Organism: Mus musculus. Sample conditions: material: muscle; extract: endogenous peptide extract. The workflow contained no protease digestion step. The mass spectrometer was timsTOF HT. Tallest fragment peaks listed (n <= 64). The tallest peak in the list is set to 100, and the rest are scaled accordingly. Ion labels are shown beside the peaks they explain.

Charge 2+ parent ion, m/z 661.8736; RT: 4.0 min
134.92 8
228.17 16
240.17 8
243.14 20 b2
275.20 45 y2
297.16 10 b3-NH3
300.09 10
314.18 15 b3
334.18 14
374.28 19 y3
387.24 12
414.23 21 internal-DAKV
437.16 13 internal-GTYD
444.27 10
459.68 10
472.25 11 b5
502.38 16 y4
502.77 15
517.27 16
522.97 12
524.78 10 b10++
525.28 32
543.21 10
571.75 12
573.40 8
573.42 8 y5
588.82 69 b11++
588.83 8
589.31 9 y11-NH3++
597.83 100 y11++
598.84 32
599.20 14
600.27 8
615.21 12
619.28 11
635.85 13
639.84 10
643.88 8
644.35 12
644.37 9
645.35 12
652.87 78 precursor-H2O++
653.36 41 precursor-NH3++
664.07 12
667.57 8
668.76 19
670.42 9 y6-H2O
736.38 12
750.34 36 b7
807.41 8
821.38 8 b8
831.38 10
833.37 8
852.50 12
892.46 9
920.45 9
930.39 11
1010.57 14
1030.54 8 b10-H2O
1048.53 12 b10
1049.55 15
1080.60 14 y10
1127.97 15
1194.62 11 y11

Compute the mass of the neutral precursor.
1321.733 Da = 2 × (m/z − 1.00728).

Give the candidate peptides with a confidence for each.
- KNAGTYDAKVKK - almost certain